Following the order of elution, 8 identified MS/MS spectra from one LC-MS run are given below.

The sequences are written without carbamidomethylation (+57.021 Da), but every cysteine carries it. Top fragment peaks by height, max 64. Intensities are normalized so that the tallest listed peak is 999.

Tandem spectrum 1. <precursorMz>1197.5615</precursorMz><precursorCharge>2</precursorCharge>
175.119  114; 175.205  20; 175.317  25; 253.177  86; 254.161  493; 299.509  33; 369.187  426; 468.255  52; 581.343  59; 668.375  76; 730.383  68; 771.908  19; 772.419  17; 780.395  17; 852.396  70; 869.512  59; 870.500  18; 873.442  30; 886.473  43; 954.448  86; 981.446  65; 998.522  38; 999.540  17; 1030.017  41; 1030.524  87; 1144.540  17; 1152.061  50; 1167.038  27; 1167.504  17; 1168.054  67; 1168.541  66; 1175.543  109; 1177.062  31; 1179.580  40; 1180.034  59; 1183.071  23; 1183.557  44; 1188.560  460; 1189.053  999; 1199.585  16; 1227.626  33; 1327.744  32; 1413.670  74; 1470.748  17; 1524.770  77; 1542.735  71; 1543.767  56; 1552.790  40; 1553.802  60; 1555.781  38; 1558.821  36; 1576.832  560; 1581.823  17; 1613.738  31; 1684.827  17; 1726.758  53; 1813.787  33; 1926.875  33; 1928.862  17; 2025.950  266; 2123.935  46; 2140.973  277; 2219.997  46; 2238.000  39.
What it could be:
1) RPDVISPGGNAYGEEMTATCLR - 90%
Marked peaks: 175.119 -> y1; 852.396 -> y7; 981.446 -> y8; 1167.504 -> y10; 1726.758 -> y16; 1813.787 -> y17; 1926.875 -> y18; 2025.950 -> y19; 2140.973 -> y20; 2238.000 -> y21; 254.161 -> b2; 369.187 -> b3; 468.255 -> b4; 581.343 -> b5; 668.375 -> b6; 1227.626 -> b12; 1413.670 -> b14; 1542.735 -> b15; 2219.997 -> b21; 2123.935 -> y20-NH3; 1928.862 -> b19-H2O; 1188.560 -> precursor-H2O²⁺; 1189.053 -> precursor-NH3²⁺

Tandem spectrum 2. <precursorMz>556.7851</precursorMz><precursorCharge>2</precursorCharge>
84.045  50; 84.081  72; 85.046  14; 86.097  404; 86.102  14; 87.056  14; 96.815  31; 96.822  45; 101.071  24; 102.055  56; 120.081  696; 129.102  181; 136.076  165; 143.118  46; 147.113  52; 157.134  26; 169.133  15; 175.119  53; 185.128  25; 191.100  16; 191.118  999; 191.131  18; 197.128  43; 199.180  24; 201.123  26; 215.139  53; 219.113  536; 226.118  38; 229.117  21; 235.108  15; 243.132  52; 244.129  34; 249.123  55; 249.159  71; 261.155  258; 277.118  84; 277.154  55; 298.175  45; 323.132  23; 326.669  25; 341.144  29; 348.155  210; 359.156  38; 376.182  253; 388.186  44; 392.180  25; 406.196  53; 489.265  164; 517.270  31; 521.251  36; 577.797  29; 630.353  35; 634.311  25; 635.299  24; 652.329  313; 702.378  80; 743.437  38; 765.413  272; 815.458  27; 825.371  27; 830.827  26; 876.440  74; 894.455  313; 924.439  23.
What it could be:
1) AFELYIDNK - 99%
Marked peaks: 147.113 -> y1; 261.155 -> y2; 376.182 -> y3; 489.265 -> y4; 652.329 -> y5; 326.669 -> y5²⁺; 765.413 -> y6; 894.455 -> y7; 219.113 -> b2; 348.155 -> b3; 129.102 -> y1-H2O; 244.129 -> y2-NH3; 359.156 -> y3-NH3; 635.299 -> y5-NH3; 876.440 -> y7-H2O; 191.118 -> a2; 201.123 -> int. ID-CO; 215.139 -> int. EL-CO; 229.117 -> int. ID; 243.132 -> int. EL; 249.123 -> int. FE-CO; 249.159 -> int. LY-CO; 277.118 -> int. FE; 277.154 -> int. LY; 388.186 -> int. ELY-H2O; 392.180 -> int. YID; 406.196 -> int. ELY; 84.045 -> imm. E-H2O; 84.081 -> imm. K-NH3; 86.097 -> imm. L/I; 87.056 -> imm. N; 102.055 -> imm. E; 120.081 -> imm. F; 136.076 -> imm. Y

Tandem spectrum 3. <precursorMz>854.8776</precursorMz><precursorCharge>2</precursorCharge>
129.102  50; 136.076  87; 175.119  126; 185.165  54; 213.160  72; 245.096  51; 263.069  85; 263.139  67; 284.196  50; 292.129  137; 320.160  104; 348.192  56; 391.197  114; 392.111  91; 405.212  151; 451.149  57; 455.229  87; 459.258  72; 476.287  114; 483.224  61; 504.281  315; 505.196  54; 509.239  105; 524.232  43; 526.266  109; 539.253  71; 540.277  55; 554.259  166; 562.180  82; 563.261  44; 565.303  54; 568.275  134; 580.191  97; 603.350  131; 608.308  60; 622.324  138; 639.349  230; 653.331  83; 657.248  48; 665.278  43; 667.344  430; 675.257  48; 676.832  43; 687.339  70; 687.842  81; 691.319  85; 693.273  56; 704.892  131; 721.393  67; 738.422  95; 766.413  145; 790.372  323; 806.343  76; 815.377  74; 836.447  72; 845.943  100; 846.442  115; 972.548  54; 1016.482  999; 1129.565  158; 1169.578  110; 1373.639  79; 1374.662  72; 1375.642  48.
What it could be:
1) STM[Oxidation]DELPIDQAMADR - 99%
Marked peaks: 175.119 -> y1; 563.261 -> y5; 691.319 -> y6; 806.343 -> y7; 1016.482 -> y9; 1129.565 -> y10; 1373.639 -> y12; 451.149 -> b4; 580.191 -> b5; 693.273 -> b6; 562.180 -> b5-H2O; 665.278 -> a6; 392.111 -> int. M[Oxidation]DE; 505.196 -> int. M[Oxidation]DEL

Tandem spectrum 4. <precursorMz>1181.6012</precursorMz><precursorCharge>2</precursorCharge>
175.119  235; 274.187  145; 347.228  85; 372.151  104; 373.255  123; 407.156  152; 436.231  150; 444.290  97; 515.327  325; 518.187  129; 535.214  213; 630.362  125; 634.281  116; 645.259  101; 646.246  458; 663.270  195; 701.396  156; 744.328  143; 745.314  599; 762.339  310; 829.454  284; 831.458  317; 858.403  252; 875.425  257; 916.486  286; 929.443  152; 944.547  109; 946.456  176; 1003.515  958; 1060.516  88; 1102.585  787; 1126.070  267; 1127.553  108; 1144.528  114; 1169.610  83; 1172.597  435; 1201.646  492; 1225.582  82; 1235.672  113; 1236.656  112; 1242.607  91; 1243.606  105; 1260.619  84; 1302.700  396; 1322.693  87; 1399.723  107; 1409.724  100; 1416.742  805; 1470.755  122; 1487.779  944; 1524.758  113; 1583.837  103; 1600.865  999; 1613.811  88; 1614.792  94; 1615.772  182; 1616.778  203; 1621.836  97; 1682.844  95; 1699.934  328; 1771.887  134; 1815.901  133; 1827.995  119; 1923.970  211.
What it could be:
1) QYDQQVLANTVVSSGAADAAVVR - 99%
Marked peaks: 175.119 -> y1; 274.187 -> y2; 373.255 -> y3; 444.290 -> y4; 515.327 -> y5; 630.362 -> y6; 701.396 -> y7; 829.454 -> y9; 916.486 -> y10; 1003.515 -> y11; 1102.585 -> y12; 1201.646 -> y13; 1302.700 -> y14; 1416.742 -> y15; 1487.779 -> y16; 1600.865 -> y17; 1699.934 -> y18; 1827.995 -> y19; 407.156 -> b3; 535.214 -> b4; 663.270 -> b5; 762.339 -> b6; 875.425 -> b7; 946.456 -> b8; 1060.516 -> b9; 1260.619 -> b11; 1399.723 -> y15-NH3; 1470.755 -> y16-NH3; 1583.837 -> y17-NH3; 518.187 -> b4-NH3; 645.259 -> b5-H2O; 646.246 -> b5-NH3; 744.328 -> b6-H2O; 745.314 -> b6-NH3; 858.403 -> b7-NH3; 929.443 -> b8-NH3; 1144.528 -> b10-NH3; 1242.607 -> b11-H2O; 1243.606 -> b11-NH3; 1172.597 -> precursor-H2O²⁺; 372.151 -> int. DQQ

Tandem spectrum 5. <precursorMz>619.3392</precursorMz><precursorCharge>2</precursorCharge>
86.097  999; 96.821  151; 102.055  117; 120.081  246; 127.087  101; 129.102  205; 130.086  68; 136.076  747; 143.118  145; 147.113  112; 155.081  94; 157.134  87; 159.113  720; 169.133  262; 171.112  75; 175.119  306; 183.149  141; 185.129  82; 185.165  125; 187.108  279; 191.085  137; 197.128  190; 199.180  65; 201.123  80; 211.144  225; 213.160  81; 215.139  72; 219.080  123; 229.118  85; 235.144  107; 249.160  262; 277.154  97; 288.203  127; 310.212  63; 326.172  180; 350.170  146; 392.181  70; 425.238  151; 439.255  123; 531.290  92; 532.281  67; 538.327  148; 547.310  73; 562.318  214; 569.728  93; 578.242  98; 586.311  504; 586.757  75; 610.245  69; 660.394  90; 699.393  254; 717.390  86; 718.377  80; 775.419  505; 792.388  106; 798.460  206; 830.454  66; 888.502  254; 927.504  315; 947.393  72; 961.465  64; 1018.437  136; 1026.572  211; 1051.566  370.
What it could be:
1) SVYLDLTDAIK - 99%
Marked peaks: 147.113 -> y1; 547.310 -> y5; 660.394 -> y6; 775.419 -> y7; 888.502 -> y8; 1051.566 -> y9; 187.108 -> b2; 350.170 -> b3; 129.102 -> y1-H2O; 130.086 -> y1-NH3; 159.113 -> a2; 392.181 -> int. YLD; 86.097 -> imm. L/I; 136.076 -> imm. Y

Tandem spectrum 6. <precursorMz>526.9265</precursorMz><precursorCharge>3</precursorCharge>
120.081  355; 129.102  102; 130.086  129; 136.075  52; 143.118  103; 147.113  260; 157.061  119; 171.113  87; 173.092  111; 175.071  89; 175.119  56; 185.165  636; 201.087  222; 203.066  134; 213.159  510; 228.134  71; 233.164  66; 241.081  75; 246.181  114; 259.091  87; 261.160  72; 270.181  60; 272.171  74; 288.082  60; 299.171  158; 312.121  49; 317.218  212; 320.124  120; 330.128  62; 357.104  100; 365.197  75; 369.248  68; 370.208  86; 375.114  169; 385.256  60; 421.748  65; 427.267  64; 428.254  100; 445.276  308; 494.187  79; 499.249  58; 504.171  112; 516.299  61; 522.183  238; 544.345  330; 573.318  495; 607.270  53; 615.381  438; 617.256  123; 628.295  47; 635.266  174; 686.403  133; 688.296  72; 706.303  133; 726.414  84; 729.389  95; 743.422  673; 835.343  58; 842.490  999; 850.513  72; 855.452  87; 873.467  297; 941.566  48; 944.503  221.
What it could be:
1) SDGDFLAEEAVQAVK - 99%
Marked peaks: 147.113 -> y1; 246.181 -> y2; 317.218 -> y3; 445.276 -> y4; 544.345 -> y5; 615.381 -> y6; 873.467 -> y8; 944.503 -> y9; 203.066 -> b2; 375.114 -> b4; 522.183 -> b5; 635.266 -> b6; 706.303 -> b7; 835.343 -> b8; 129.102 -> y1-H2O; 130.086 -> y1-NH3; 427.267 -> y4-H2O; 428.254 -> y4-NH3; 726.414 -> y7-H2O; 855.452 -> y8-H2O; 357.104 -> b4-H2O; 504.171 -> b5-H2O; 617.256 -> b6-H2O; 688.296 -> b7-H2O; 175.071 -> a2; 494.187 -> a5; 607.270 -> a6; 143.118 -> int. AV-CO; 171.113 -> int. AV; 173.092 -> int. AE-CO; 201.087 -> int. AE; 228.134 -> int. VQ; 233.164 -> int. FL-CO; 241.081 -> int. EE-H2O; 259.091 -> int. EE; 261.160 -> int. FL; 288.082 -> int. DGD; 299.171 -> int. AVQ; 312.121 -> int. AEE-H2O; 320.124 -> int. GDF; 330.128 -> int. AEE; 370.208 -> int. AVQA; 120.081 -> imm. F
Apparently also in the isolation window: LVVGLGMLPR (2+), giving 175.119 -> y1; 213.159 -> b2; 272.171 -> y2; 369.248 -> b4; 385.256 -> y3; 516.299 -> y4; 573.318 -> y5; 686.403 -> y6; 743.422 -> y7; 842.490 -> y8

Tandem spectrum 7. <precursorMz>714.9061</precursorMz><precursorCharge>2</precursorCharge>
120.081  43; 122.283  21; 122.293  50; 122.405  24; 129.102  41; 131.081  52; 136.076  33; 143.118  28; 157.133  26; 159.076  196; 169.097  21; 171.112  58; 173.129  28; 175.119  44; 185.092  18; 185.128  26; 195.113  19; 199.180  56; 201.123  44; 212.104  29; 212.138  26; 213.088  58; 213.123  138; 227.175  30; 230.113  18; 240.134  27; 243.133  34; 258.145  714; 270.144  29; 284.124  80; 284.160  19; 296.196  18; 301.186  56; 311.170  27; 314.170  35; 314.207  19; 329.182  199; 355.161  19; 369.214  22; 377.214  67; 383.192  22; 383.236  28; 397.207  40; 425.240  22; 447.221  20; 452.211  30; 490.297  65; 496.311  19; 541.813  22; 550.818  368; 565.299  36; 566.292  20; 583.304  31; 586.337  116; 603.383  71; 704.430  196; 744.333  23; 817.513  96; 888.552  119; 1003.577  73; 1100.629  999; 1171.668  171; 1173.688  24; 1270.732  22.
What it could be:
1) SAVAPDALTLLTTR - 99%
Marked peaks: 175.119 -> y1; 377.214 -> y3; 490.297 -> y4; 603.383 -> y5; 704.430 -> y6; 817.513 -> y7; 888.552 -> y8; 1003.577 -> y9; 1100.629 -> y10; 550.818 -> y10²⁺; 1171.668 -> y11; 586.337 -> y11²⁺; 1270.732 -> y12; 159.076 -> b2; 258.145 -> b3; 329.182 -> b4; 541.813 -> y10-H2O²⁺; 240.134 -> b3-H2O; 311.170 -> b4-H2O; 131.081 -> a2; 301.186 -> a4; 143.118 -> int. AV-CO; 157.133 -> int. AL-CO; 169.097 -> int. AP; 171.112 -> int. AV; 185.092 -> int. PD-CO; 185.128 -> int. AL; 199.180 -> int. LL-CO; 213.088 -> int. PD; 227.175 -> int. LL; 284.124 -> int. APD; 355.161 -> int. APDA; 383.192 -> int. VAPD; 397.207 -> int. PDAL

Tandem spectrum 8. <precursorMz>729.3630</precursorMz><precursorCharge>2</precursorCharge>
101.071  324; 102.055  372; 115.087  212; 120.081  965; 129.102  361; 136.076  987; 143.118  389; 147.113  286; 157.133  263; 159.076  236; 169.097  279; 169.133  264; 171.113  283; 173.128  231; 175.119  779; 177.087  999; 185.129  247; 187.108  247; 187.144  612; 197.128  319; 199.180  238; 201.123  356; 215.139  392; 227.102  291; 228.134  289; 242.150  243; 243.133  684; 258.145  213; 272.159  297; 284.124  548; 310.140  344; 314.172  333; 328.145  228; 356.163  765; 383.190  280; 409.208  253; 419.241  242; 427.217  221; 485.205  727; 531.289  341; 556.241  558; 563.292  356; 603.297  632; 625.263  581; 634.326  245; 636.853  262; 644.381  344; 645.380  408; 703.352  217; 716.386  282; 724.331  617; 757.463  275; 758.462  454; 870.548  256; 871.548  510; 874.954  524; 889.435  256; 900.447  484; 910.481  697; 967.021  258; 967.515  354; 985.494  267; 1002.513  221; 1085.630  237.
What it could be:
1) [Gln->pyro-Glu]-QMLEASVLPETVSA - 90%
Marked peaks: 177.087 -> y2; 603.297 -> y6; 716.386 -> y7; 356.163 -> b3; 485.205 -> b4; 556.241 -> b5; 159.076 -> y2-H2O; 258.145 -> y3-H2O; 625.263 -> b6-H2O; 724.331 -> b7-H2O; 314.172 -> int. LEA; 427.217 -> int. PETV; 101.071 -> imm. Q; 102.055 -> imm. E

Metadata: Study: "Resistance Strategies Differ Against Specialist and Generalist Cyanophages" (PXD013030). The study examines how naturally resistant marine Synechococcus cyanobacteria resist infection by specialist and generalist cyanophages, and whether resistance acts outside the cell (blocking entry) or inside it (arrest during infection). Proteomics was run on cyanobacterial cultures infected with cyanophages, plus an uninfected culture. Conditions of this sample: organism: Synechococcus; treatment: uninfected. The sample was digested using trypsin. Precursors were fragmented using HCD; instrument: Q Exactive.